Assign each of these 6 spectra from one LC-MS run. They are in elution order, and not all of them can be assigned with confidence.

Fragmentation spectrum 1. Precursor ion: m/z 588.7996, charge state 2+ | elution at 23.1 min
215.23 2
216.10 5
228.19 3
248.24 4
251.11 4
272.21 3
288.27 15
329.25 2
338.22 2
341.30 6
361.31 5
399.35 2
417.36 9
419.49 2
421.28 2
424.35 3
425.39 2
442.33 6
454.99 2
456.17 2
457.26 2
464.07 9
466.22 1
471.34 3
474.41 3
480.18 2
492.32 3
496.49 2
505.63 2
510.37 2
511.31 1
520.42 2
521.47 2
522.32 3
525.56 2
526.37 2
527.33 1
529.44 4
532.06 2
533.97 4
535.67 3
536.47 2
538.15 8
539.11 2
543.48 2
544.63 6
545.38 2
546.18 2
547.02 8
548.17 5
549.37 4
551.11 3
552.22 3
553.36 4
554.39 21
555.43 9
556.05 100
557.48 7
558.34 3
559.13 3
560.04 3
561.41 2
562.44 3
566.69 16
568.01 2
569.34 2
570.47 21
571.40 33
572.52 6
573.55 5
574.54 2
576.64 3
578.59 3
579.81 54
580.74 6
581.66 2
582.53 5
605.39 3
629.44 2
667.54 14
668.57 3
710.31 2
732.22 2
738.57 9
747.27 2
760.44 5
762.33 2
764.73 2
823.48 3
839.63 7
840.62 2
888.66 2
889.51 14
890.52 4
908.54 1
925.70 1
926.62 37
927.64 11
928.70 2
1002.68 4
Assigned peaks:
- 288.27: y_2
- 417.36: y_3
- 464.07: y_8 2+
- 554.39: y_4
- 555.43: y_4 iso1
- 667.54: y_5
- 668.57: y_5 iso1
- 738.57: y_6
- 839.63: y_7
- 840.62: y_7 iso1
- 926.62: y_8
- 927.64: y_8 iso1
Best match: TM[Oxidation]STALHELR selected as M+2 (0.99)
Mods: oxidation on M2
Share of listed intensity explained: 23%
Bond coverage: 7 of 9
Species: Mus musculus

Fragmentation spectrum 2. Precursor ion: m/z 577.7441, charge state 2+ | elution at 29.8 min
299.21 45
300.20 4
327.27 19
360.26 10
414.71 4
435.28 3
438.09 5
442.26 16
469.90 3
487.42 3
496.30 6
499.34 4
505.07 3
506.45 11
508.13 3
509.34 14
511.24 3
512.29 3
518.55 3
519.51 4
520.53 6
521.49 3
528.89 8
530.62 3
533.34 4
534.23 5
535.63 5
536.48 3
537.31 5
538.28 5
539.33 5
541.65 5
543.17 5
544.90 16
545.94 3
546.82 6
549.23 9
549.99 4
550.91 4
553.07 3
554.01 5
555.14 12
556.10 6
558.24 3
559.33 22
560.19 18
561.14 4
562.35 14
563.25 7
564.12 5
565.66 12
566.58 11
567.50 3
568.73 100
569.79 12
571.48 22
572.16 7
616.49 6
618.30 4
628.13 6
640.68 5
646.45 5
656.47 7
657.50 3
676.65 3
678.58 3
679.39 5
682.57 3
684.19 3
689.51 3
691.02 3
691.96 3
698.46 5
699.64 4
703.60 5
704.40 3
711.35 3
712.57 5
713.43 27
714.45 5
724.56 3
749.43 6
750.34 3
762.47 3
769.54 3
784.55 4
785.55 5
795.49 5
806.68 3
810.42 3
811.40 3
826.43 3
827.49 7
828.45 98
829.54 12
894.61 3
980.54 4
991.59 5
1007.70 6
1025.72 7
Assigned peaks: none made
Best match: not identified

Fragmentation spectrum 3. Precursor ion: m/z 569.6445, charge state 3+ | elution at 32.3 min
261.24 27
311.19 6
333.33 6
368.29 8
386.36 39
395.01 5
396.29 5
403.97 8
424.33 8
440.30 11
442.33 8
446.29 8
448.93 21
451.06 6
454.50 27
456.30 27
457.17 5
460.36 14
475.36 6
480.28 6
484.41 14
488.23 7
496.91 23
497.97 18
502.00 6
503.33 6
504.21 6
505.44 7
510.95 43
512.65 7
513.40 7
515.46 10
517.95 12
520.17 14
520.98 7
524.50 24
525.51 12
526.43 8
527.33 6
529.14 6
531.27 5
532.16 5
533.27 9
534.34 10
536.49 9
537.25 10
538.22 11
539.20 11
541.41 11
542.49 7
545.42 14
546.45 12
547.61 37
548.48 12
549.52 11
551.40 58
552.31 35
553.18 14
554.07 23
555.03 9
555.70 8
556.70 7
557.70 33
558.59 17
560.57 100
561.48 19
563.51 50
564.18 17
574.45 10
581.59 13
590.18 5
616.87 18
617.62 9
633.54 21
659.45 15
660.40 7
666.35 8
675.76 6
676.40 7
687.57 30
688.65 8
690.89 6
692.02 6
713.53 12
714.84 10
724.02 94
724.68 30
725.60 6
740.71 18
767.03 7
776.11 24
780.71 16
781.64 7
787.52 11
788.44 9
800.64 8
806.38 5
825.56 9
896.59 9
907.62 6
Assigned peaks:
- 261.24: y_2
- 442.33: b_5
- 454.50: b_9 2+
- 475.36: y_4
- 510.95: b_10 2+
- 574.45: y_5
- 616.87: b_12 2+
- 633.54: y_11 2+
- 666.35: b_13 2+
- 687.57: y_6
- 688.65: y_6 iso1
- 690.89: y_12 2+
- 724.02: b_14 2+
- 740.71: y_13 2+
- 776.11: y_14 2+
- 800.64: y_7
- 825.56: y_15 2+
Best match: GVAVDRN[Deamidated]GHIIVVDNK (0.98)
Mods: deamidation on N7
Share of listed intensity explained: 24%
Bond coverage: 11 of 15
Species: Mus musculus

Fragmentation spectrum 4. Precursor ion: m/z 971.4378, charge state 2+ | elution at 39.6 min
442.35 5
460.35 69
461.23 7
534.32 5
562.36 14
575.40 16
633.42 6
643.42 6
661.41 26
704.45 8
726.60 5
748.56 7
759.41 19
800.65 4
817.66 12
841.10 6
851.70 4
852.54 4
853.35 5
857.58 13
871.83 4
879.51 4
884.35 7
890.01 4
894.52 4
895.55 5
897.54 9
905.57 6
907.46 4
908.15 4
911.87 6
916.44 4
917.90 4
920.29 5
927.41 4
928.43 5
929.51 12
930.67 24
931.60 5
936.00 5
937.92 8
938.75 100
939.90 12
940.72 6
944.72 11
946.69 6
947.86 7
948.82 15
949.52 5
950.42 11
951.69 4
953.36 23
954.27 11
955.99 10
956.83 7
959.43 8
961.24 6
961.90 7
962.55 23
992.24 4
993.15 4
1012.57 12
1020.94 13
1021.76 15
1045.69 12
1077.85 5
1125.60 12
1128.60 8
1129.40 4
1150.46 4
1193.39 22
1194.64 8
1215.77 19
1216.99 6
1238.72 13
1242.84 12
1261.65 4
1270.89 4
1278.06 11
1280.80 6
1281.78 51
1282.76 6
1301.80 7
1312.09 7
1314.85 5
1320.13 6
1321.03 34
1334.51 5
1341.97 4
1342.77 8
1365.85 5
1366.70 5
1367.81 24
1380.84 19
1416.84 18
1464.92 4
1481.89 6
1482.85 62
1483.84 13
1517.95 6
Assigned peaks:
- 442.35: y_4-H2O
- 460.35: y_4
- 461.23: y_4 iso1
- 534.32: a_5
- 562.36: b_5
- 575.40: y_5
- 633.42: a_6
- 643.42: b_6-H2O
- 661.41: b_6
- 704.45: y_6
- 748.56: b_7
- 817.66: y_7
- 895.55: b_8
- 930.67: y_8
- 931.60: y_8 iso1
- 1045.69: y_9
- 1261.65: y_11-H2O
- 1365.85: b_12
Best match: SSSYHVSM[Oxidation]DLLEDPTSR selected as M+2 (0.99)
Mods: oxidation on M8
Share of listed intensity explained: 21%
Bond coverage: 9 of 16
Species: Mus musculus

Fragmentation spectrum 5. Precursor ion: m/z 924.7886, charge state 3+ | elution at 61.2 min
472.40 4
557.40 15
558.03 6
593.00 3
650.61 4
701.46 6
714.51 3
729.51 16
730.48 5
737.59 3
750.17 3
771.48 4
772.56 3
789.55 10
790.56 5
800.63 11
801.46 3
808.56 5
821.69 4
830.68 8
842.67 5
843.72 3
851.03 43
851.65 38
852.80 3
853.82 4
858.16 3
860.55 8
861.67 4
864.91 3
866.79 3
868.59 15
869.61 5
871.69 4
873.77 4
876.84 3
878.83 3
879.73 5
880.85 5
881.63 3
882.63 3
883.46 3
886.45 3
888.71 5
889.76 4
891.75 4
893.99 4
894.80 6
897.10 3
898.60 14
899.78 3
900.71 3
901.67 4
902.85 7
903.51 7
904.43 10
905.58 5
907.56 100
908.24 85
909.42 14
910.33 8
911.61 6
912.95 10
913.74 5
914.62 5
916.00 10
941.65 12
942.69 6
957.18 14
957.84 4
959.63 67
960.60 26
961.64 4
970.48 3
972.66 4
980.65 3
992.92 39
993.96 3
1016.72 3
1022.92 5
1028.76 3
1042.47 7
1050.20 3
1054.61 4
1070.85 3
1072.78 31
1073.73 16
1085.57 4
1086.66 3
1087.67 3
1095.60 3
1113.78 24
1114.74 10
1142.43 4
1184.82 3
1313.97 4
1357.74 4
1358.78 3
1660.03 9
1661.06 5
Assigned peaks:
- 557.40: y_11 2+
- 714.51: y_14 2+
- 729.51: y_7
- 730.48: y_7 iso1
- 750.17: y_15 2+
- 771.48: b_8-H2O
- 789.55: b_8
- 790.56: b_8 iso1
- 800.63: y_8
- 801.46: y_8 iso1
- 851.03: y_17 2+
- 860.55: b_9
- 861.67: b_9 iso1
- 898.60: y_18-H2O 2+
- 907.56: y_18 2+
- 911.61: y_9-H2O
- 941.65: b_10-H2O
- 942.69: b_10-H2O iso1
- 957.18: y_19 2+
- 959.63: b_10
- 960.60: b_10 iso1
- 992.92: y_20 2+
- 1016.72: y_10
- 1072.78: b_11
- 1073.73: b_11 iso1
- 1113.78: y_11
- 1114.74: y_11 iso1
- 1142.43: y_23 2+
- 1184.82: y_12
- 1660.03: b_17
- 1661.06: b_17 iso1
Best match: GDGPYSLVAVIN[Deamidated]SAQDAPSEAPTEVGVK (0.75) / GDGPYSLVAVINSAQ[Deamidated]DAPSEAPTEVGVK (0.20)
The peaks do not settle the modification site.
Species: Mus musculus

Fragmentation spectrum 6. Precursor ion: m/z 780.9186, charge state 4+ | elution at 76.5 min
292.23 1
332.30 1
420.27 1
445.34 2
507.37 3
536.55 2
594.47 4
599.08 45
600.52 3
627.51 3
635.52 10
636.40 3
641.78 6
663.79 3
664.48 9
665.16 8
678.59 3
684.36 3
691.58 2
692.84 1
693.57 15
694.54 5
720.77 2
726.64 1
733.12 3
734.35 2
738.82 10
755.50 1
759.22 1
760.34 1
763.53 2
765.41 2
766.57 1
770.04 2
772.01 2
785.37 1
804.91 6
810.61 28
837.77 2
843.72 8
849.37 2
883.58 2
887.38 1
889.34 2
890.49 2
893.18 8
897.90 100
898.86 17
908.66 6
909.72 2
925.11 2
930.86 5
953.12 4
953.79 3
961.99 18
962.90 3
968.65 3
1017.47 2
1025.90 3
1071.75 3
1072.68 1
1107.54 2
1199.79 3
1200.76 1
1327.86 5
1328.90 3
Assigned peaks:
- 599.08: y_11 2+ or y_16 3+
- 641.78: y_17 3+
- 738.82: y_19 3+
- 810.61: y_21 3+
- 843.72: y_22 3+
- 897.90: b_15 2+ or y_16 2+
- 953.12: y_17-H2O 2+
- 961.99: y_17 2+
Best match: AFLLM[Oxidation]VSQYQQPQEN[Deamidated]EVAVLLKPISEK selected as M+1 (0.50) / AFLLM[Oxidation]VSQYQQPQENEVAVLLKPISEK selected as M+2 (0.35)
The extra dalton could be deamidation or an isotope peak.
Species: Mus musculus

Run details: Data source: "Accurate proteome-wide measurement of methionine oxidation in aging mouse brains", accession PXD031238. The sample derives from Mus musculus. Protease: trypsin. Acquisition details: instrument Orbitrap Fusion Lumos, fragmentation CID. Low-resolution MS/MS; allow 0.5 m/z on fragment masses.